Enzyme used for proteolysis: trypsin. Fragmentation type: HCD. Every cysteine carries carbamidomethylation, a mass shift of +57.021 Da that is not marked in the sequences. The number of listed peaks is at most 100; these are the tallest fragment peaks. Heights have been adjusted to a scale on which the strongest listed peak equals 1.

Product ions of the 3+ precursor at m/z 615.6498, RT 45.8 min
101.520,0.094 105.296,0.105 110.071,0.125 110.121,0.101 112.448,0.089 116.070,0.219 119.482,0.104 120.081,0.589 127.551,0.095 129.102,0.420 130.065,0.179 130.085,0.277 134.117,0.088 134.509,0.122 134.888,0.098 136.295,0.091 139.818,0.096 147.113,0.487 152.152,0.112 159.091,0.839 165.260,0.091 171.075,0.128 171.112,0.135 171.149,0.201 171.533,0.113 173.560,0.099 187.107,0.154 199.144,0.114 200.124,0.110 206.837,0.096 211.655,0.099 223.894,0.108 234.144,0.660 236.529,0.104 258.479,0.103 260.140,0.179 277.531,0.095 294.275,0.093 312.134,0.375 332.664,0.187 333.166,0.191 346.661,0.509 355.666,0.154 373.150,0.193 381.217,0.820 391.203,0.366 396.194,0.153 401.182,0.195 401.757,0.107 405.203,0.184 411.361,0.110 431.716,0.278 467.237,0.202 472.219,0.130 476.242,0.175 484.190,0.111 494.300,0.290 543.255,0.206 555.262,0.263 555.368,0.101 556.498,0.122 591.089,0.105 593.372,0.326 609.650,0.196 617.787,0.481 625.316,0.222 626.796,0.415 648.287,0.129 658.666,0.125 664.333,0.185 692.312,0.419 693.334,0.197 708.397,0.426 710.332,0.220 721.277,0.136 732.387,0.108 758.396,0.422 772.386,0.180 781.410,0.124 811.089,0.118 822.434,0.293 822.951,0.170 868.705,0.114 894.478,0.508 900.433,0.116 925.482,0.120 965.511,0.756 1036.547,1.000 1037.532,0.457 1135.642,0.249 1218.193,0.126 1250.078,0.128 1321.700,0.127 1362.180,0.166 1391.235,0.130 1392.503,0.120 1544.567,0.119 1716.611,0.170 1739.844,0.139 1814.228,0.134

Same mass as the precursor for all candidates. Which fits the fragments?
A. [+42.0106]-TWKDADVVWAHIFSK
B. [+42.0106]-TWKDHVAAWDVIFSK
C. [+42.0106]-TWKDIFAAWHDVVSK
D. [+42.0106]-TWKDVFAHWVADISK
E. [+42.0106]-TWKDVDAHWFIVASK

Answer: B
A count of matched b and y ions gives 5 for A, 15 for B, 3 for C, 3 for D and 3 for E.

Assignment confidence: 99%
Assignments: 110.071 (immonium H), 116.070 (a1), 120.081 (immonium F), 129.102 (y1-H2O), 130.085 (y1-NH3), 147.113 (y1), 159.091 (immonium W), 171.112 (internal VA), 234.144 (y2), 312.134 (b2-H2O), 346.661 (b5-H2O^2), 355.666 (b5^2), 373.150 (internal AWD), 381.217 (y3), 396.194 (b6-H2O^2), 401.182 (internal WDV), 405.203 (b6^2), 431.716 (b7-H2O^2), 467.237 (b8-H2O^2), 472.219 (internal AWDV), 476.242 (b8^2), 494.300 (y4), 555.262 (b4-H2O), 593.372 (y5), 609.650 (prec-H2O^3), 617.787 (b10-H2O^2), 626.796 (b10^2), 692.312 (b5-H2O), 708.397 (y6), 710.332 (b5), 758.396 (y13^2), 894.478 (y7), 965.511 (y8), 1036.547 (y9), 1135.642 (y10)